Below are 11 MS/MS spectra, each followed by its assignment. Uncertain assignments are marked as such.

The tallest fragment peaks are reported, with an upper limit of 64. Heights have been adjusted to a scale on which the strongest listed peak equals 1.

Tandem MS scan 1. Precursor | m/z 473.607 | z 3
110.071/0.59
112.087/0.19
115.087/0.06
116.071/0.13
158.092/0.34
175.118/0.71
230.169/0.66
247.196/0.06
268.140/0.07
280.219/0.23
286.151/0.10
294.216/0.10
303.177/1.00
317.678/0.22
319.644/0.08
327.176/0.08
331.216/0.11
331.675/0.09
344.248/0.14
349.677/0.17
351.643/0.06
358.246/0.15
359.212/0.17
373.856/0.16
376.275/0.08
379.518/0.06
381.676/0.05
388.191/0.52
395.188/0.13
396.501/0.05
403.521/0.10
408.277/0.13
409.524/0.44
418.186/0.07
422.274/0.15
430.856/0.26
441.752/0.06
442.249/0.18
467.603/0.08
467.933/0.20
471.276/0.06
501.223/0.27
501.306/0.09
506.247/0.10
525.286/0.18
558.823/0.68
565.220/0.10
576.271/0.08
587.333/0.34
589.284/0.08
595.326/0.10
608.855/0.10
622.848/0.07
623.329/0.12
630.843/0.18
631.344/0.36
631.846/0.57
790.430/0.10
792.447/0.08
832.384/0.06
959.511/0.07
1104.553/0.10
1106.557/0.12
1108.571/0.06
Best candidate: [+229.1629]-K[+229.1629]QQGTDGAR (99%)
PTMs: a TMT 6/10/11-plex tag on the N-terminus and a TMT 6/10/11-plex tag on K1; Bond coverage: 7 of 8; From protein: Osteoclast-stimulating factor 1 (Ostf1, Q62422)
Peak assignments: 175.118 -> y1 | 303.177 -> y3 | 576.271 -> y6 | 832.384 -> y8 | 294.216 -> b1^2 | 358.246 -> b2^2 | 422.274 -> b3^2 | 501.306 -> b5^2 | 558.823 -> b6^2 | 587.333 -> b7^2 | 622.848 -> b8^2 | 158.092 -> y1-NH3 | 286.151 -> y3-NH3 | 467.603 -> precursor-H2O^3 | 467.933 -> precursor-NH3^3 | 112.087 -> R-NH3 immonium | 230.169 -> cleaved tag

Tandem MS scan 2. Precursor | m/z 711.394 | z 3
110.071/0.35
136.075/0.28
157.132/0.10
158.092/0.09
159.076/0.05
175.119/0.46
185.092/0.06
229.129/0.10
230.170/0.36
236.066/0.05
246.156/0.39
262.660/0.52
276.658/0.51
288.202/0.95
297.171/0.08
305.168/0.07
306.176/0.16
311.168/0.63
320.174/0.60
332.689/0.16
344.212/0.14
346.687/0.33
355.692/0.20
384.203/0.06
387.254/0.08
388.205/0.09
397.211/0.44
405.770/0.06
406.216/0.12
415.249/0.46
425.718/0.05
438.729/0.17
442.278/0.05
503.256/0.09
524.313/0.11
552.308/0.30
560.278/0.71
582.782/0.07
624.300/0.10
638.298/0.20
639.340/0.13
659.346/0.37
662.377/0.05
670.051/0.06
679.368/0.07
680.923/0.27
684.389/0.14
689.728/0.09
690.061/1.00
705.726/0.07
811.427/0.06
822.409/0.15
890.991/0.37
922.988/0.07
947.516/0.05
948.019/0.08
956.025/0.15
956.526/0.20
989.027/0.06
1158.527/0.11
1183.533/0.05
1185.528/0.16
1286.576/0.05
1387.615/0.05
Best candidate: [+229.1629]-K[+229.1629]NHEEEM[+15.9949]K[+229.1629]DLR (60%); something unlisted (40%)
Peak assignments: 175.119 -> y1 | 288.202 -> y2 | 922.988 -> b9^2 | 158.092 -> y1-NH3 | 690.061 -> precursor-CH4SO^3 | 705.726 -> precursor-NH3^3 | 110.071 -> H immonium | 230.170 -> cleaved tag

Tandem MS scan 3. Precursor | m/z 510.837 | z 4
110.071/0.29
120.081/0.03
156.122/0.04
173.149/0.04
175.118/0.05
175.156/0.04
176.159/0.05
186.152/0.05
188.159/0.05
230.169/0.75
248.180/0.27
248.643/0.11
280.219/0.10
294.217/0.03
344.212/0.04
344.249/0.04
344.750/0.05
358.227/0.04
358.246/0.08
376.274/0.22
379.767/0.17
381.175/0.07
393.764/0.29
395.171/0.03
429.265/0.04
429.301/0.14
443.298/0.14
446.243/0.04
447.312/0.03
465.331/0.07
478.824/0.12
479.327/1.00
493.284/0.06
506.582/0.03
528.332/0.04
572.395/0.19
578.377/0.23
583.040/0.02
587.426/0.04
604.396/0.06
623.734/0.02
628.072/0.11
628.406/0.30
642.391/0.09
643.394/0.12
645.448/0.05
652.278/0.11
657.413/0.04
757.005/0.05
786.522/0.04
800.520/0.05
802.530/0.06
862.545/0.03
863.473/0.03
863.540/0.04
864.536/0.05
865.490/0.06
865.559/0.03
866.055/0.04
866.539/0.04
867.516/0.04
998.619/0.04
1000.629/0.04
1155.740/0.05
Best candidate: [+229.1629]-K[+229.1629]QAVPEK[+229.1629]PVK[+229.1629] (99%)
PTMs: a TMT 6/10/11-plex tag on the N-terminus, a TMT 6/10/11-plex tag on K1, a TMT 6/10/11-plex tag on K7 and a TMT 6/10/11-plex tag on K10; Bond coverage: 7 of 9; From protein: Activated RNA polymerase II transcriptional coactivator p15 (Sub1, P11031)
Peak assignments: 376.274 -> y1 | 572.395 -> y3 | 465.331 -> y4^2 | 1155.740 -> y6 | 578.377 -> y6^2 | 587.426 -> b1 | 294.217 -> b1^2 | 358.246 -> b2^2 | 786.522 -> b3 | 393.764 -> b3^2 | 443.298 -> b4^2 | 506.582 -> precursor-NH3^4 | 230.169 -> cleaved tag

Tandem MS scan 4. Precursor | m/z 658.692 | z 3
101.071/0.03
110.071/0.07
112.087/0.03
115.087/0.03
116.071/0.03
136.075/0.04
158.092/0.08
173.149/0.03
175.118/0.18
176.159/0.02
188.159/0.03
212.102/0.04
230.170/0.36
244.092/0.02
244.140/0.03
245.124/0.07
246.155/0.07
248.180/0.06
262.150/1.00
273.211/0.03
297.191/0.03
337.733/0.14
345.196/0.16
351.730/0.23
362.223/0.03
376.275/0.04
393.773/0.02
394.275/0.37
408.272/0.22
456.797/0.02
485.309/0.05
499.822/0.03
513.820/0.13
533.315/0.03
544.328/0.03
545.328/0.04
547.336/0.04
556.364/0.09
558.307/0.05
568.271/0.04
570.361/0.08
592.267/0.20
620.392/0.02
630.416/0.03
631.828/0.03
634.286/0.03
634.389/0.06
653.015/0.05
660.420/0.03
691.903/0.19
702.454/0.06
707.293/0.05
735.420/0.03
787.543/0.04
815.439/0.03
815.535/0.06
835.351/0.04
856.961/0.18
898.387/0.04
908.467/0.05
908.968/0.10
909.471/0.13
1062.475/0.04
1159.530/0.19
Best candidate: [+229.1629]-DK[+229.1629]IPGGLQDSQDSR (99%)
PTMs: a TMT 6/10/11-plex tag on the N-terminus and a TMT 6/10/11-plex tag on K2; Bond coverage: 12 of 13; From protein: YLP motif-containing protein 1 (Ylpm1, D3YWX2)
Peak assignments: 175.118 -> y1 | 262.150 -> y2 | 592.267 -> y5 | 707.293 -> y6 | 835.351 -> y7 | 1062.475 -> y10 | 1159.530 -> y11 | 815.439 -> y13^2 | 345.196 -> b1 | 702.454 -> b2 | 351.730 -> b2^2 | 815.535 -> b3 | 408.272 -> b3^2 | 456.797 -> b4^2 | 485.309 -> b5^2 | 513.820 -> b6^2 | 570.361 -> b7^2 | 634.389 -> b8^2 | 691.903 -> b9^2 | 735.420 -> b10^2 | 856.961 -> b12^2 | 158.092 -> y1-NH3 | 244.140 -> y2-H2O | 245.124 -> y2-NH3 | 787.543 -> a3 | 653.015 -> precursor-NH3^3 | 212.102 -> int. PGG | 244.092 -> int. QD | 568.271 -> int. PGGLQD | 101.071 -> Q immonium | 112.087 -> R-NH3 immonium | 230.170 -> cleaved tag

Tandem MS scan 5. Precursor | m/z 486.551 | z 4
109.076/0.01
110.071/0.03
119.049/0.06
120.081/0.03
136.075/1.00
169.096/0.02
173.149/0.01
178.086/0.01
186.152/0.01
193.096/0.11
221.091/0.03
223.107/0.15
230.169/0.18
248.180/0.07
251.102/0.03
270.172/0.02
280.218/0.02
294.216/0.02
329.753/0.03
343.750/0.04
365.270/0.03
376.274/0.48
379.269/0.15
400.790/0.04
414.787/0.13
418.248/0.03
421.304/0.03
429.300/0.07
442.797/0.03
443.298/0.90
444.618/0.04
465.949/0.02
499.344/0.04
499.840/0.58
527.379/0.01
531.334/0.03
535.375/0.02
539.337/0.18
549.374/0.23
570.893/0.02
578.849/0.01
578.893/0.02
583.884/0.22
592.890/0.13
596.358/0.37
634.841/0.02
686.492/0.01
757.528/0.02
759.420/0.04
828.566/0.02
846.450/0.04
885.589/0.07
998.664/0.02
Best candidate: [+229.1629]-K[+229.1629]VAAGIVSYGYK[+229.1629] (99%)
PTMs: a TMT 6/10/11-plex tag on the N-terminus, a TMT 6/10/11-plex tag on K1 and a TMT 6/10/11-plex tag on K12; Bond coverage: 11 of 11; From protein: Granzyme B(G,H) (Gzmb, P04187)
Peak assignments: 376.274 -> y1 | 539.337 -> y2 | 270.172 -> y2^2 | 596.358 -> y3 | 759.420 -> y4 | 846.450 -> y5 | 294.216 -> b1^2 | 686.492 -> b2 | 343.750 -> b2^2 | 757.528 -> b3 | 379.269 -> b3^2 | 828.566 -> b4 | 414.787 -> b4^2 | 885.589 -> b5 | 443.298 -> b5^2 | 998.664 -> b6 | 499.840 -> b6^2 | 549.374 -> b7^2 | 592.890 -> b8^2 | 583.884 -> b8-H2O^2 | 193.096 -> int. YG-CO | 221.091 -> int. YG | 223.107 -> int. SY-CO | 251.102 -> int. SY | 136.075 -> Y immonium | 230.169 -> cleaved tag

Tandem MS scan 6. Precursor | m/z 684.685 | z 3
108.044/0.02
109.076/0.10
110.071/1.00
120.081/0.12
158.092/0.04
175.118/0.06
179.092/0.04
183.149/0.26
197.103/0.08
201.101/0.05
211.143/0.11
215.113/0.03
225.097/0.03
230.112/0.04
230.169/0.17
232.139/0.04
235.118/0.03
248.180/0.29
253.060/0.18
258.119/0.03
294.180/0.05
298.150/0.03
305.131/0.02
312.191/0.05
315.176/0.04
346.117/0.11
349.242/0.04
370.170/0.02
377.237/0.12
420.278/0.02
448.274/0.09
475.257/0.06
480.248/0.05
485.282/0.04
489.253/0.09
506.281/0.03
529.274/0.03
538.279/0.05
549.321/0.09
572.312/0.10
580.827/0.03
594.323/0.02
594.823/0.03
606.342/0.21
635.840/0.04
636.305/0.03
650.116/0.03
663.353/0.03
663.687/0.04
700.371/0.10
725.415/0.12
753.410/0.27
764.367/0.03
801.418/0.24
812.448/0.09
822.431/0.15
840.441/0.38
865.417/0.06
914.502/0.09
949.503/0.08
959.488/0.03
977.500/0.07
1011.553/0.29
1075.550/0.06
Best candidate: [+229.1629]-FATGFSHPLTQSAVM[+15.9949]GR (99%)
PTMs: a TMT 6/10/11-plex tag on the N-terminus and oxidation on M15; Bond coverage: 12 of 16; From protein: Cytochrome b-245 chaperone 1 (Cybc1, Q3TYS2)
Peak assignments: 175.118 -> y1 | 232.139 -> y2 | 636.305 -> y6 | 764.367 -> y7 | 865.417 -> y8 | 1075.550 -> y10 | 538.279 -> y10^2 | 377.237 -> b1 | 448.274 -> b2 | 549.321 -> b3 | 606.342 -> b4 | 753.410 -> b5 | 840.441 -> b6 | 977.500 -> b7 | 489.253 -> b7^2 | 594.323 -> b9^2 | 158.092 -> y1-NH3 | 215.113 -> y2-NH3 | 315.176 -> y3-CH4SO | 485.282 -> y5-CH4SO | 572.312 -> y6-CH4SO | 700.371 -> y7-CH4SO | 801.418 -> y8-CH4SO | 914.502 -> y9-CH4SO | 1011.553 -> y10-CH4SO | 506.281 -> y10-CH4SO^2 | 529.274 -> y10-H2O^2 | 822.431 -> b6-H2O | 959.488 -> b7-H2O | 480.248 -> b7-H2O^2 | 635.840 -> b10-H2O^2 | 349.242 -> a1 | 420.278 -> a2 | 725.415 -> a5 | 812.448 -> a6 | 949.503 -> a7 | 663.353 -> precursor-CH4SO^3 | 183.149 -> int. PL-CO | 197.103 -> int. SH-CO | 211.143 -> int. PL | 225.097 -> int. SH | 230.112 -> int. TQ | 235.118 -> int. HP | 294.180 -> int. PLT-H2O | 312.191 -> int. PLT | 110.071 -> H immonium | 120.081 -> F immonium | 230.169 -> cleaved tag | 594.823 -> b9^2 M+1 | 663.687 -> precursor-CH4SO^3 M+1

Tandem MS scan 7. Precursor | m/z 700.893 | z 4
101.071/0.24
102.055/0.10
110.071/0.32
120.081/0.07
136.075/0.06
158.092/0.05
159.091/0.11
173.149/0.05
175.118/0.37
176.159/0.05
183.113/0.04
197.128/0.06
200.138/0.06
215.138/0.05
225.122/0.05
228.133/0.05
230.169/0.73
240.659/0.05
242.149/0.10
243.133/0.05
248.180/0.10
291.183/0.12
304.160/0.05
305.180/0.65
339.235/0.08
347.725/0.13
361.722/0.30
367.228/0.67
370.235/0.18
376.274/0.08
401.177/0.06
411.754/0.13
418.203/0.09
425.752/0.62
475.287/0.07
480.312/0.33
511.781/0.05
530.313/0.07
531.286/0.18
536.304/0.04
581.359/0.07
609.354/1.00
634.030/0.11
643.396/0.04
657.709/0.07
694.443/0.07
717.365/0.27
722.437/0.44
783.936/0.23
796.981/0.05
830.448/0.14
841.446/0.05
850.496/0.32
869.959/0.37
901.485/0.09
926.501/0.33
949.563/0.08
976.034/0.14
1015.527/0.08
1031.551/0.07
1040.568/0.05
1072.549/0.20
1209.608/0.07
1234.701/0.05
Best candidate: [+229.1629]-HIEIQVLGDK[+229.1629]HGNALWLNER (99%)
PTMs: a TMT 6/10/11-plex tag on the N-terminus and a TMT 6/10/11-plex tag on K10; Bond coverage: 19 of 19; From protein: Propionyl-CoA carboxylase alpha chain, mitochondrial (Pcca, Q91ZA3)
Peak assignments: 175.118 -> y1 | 304.160 -> y2 | 418.203 -> y3 | 531.286 -> y4 | 717.365 -> y5 | 830.448 -> y6 | 901.485 -> y7 | 1015.527 -> y8 | 1072.549 -> y9 | 1209.608 -> y10 | 783.936 -> y11^2 | 841.446 -> y12^2 | 869.959 -> y13^2 | 926.501 -> y14^2 | 976.034 -> y15^2 | 367.228 -> b1 | 480.312 -> b2 | 240.659 -> b2^2 | 609.354 -> b3 | 305.180 -> b3^2 | 722.437 -> b4 | 361.722 -> b4^2 | 850.496 -> b5 | 425.752 -> b5^2 | 949.563 -> b6 | 475.287 -> b6^2 | 1234.701 -> b9 | 634.030 -> b13^3 | 657.709 -> b14^3 | 158.092 -> y1-NH3 | 401.177 -> y3-NH3 | 1031.551 -> y16-NH3^2 | 339.235 -> a1 | 581.359 -> a3 | 694.443 -> a4 | 200.138 -> int. QV-CO | 215.138 -> int. IE-CO | 225.122 -> int. IE-H2O | 228.133 -> int. QV | 242.149 -> int. IQ | 243.133 -> int. IE | 530.313 -> int. GDK[+229.1629] | 643.396 -> int. LGDK[+229.1629] | 101.071 -> Q immonium | 102.055 -> E immonium | 110.071 -> H immonium | 159.091 -> W immonium | 230.169 -> cleaved tag

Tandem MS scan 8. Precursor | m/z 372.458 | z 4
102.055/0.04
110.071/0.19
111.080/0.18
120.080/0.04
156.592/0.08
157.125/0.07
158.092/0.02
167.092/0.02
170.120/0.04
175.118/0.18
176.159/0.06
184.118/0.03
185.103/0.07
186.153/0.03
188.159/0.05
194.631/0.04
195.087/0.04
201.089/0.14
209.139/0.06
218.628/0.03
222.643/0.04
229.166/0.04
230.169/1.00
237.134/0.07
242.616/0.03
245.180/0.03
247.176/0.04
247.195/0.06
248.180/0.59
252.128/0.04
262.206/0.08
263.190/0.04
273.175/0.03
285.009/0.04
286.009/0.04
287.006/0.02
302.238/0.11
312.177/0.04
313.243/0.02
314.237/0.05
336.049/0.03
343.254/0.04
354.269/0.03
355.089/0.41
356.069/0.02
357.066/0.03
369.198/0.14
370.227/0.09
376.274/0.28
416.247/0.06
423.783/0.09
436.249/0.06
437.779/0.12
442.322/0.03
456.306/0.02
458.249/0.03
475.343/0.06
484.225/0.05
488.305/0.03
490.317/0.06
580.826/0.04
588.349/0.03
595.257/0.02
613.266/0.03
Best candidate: [+229.1629]-WTK[+229.1629]EDGHR (99%)
PTMs: a TMT 6/10/11-plex tag on the N-terminus and a TMT 6/10/11-plex tag on K3; Bond coverage: 6 of 7; From protein: Alpha-adducin (Add1, Q9QYC0)
Peak assignments: 175.118 -> y1 | 312.177 -> y2 | 156.592 -> y2^2 | 369.198 -> y3 | 185.103 -> y3^2 | 484.225 -> y4 | 242.616 -> y4^2 | 613.266 -> y5 | 416.247 -> b1 | 437.779 -> b3^2 | 158.092 -> y1-NH3 | 595.257 -> y5-H2O | 102.055 -> E immonium | 110.071 -> H immonium | 230.169 -> cleaved tag

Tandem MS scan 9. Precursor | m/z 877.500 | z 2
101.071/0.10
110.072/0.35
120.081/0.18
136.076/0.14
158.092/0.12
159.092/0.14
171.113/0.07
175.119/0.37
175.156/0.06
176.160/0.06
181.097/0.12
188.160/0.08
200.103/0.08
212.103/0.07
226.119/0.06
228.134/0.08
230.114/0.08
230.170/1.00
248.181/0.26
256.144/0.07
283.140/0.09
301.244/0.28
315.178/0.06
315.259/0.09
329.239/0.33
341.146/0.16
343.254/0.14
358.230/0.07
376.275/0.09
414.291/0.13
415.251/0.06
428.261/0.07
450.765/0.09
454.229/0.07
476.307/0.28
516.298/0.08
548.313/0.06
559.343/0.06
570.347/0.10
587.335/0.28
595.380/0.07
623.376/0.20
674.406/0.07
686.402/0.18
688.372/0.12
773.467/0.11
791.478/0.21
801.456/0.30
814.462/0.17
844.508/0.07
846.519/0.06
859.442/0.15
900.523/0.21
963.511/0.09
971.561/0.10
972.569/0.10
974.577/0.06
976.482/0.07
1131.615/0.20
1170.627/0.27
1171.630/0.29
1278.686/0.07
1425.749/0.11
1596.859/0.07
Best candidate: [+229.1629]-VFFPQDLLVQYR (90%)
PTMs: a TMT 6/10/11-plex tag on the N-terminus; Bond coverage: 5 of 11; From protein: Transcription elongation factor, mitochondrial (Tefm, Q5SSK3)
Peak assignments: 175.119 -> y1 | 791.478 -> y6 | 1131.615 -> y9 | 1278.686 -> y10 | 1425.749 -> y11 | 329.239 -> b1 | 476.307 -> b2 | 623.376 -> b3 | 963.511 -> b6 | 158.092 -> y1-NH3 | 301.244 -> a1 | 595.380 -> a3 | 341.146 -> int. PQD | 454.229 -> int. PQDL | 101.071 -> Q immonium | 120.081 -> F immonium | 136.076 -> Y immonium | 230.170 -> cleaved tag

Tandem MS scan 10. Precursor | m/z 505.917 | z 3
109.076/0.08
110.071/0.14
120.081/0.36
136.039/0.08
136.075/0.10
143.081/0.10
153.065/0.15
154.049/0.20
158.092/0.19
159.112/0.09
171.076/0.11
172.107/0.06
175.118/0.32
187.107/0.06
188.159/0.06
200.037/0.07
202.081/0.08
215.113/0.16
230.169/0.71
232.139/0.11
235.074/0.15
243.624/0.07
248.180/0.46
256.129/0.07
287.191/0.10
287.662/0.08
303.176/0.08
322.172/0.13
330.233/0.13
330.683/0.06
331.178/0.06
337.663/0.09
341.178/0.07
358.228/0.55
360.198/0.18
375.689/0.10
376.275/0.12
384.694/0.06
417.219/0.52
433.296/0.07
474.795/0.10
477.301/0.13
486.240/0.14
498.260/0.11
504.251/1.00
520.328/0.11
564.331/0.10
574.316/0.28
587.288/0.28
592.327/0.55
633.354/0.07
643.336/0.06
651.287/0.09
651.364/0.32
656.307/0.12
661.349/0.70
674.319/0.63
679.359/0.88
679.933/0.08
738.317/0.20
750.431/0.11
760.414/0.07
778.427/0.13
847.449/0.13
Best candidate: [+229.1629]-GAFSSVSM[+15.9949]SGGAGR (99%)
PTMs: a TMT 6/10/11-plex tag on the N-terminus and oxidation on M8; Bond coverage: 12 of 13
Peak assignments: 175.118 -> y1 | 232.139 -> y2 | 303.176 -> y3 | 360.198 -> y4 | 417.219 -> y5 | 504.251 -> y6 | 651.287 -> y7 | 738.317 -> y8 | 287.191 -> b1 | 358.228 -> b2 | 592.327 -> b4 | 679.359 -> b5 | 778.427 -> b6 | 158.092 -> y1-NH3 | 215.113 -> y2-NH3 | 486.240 -> y6-H2O | 243.624 -> y6-H2O^2 | 587.288 -> y7-CH4SO | 674.319 -> y8-CH4SO | 574.316 -> b4-H2O | 661.349 -> b5-H2O | 760.414 -> b6-H2O | 847.449 -> b7-H2O | 330.233 -> a2 | 477.301 -> a3 | 564.331 -> a4 | 651.364 -> a5 | 750.431 -> a6 | 159.112 -> int. SV-CO | 187.107 -> int. SV | 202.081 -> int. SGG | 235.074 -> int. SM[+15.9949] | 120.081 -> F immonium | 230.169 -> cleaved tag

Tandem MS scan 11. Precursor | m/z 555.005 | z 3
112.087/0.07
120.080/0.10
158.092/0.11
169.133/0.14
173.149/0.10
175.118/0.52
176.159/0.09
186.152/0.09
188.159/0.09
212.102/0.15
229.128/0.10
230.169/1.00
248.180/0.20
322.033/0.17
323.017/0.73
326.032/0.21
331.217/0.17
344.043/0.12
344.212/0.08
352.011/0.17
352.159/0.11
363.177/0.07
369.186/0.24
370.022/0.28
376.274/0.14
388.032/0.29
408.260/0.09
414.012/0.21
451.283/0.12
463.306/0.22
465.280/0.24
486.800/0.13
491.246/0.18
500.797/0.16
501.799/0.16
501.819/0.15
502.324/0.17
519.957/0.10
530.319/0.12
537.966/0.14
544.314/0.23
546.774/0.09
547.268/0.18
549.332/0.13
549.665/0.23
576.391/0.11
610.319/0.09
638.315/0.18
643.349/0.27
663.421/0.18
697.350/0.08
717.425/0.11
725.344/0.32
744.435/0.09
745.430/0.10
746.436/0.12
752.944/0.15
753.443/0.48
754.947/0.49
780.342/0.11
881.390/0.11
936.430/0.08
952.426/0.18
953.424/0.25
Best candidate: [+229.1629]-NK[+229.1629]NNASLSK[+229.1629] (90%)
PTMs: a TMT 6/10/11-plex tag on the N-terminus, a TMT 6/10/11-plex tag on K2 and a TMT 6/10/11-plex tag on K9; Bond coverage: 7 of 8; From protein: GRB10-interacting GYF protein 2 (Gigyf2, Q6Y7W8)
Peak assignments: 376.274 -> y1 | 463.306 -> y2 | 576.391 -> y3 | 663.421 -> y4 | 344.212 -> b1 | 408.260 -> b3^2 | 465.280 -> b4^2 | 500.797 -> b5^2 | 544.314 -> b6^2 | 717.425 -> y5-NH3 | 549.332 -> precursor-NH3^3 | 230.169 -> cleaved tag | 549.665 -> precursor-NH3^3 M+1

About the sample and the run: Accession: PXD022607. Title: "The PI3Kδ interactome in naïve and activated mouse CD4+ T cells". This one is from Mus musculus. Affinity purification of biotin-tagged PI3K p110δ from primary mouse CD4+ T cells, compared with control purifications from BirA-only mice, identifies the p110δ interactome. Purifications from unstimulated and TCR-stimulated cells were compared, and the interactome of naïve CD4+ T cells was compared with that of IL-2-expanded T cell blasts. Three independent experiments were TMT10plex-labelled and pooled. Experimental condition: material: CD4+ T cell blasts; extract: streptavidin affinity purification; mixed: p110δ-AviTag vs control pull-down, unstimulated vs TCR-stimulated. Enzymatic digestion was performed using trypsin. Spectra from Q Exactive Plus, fragmentation method HCD.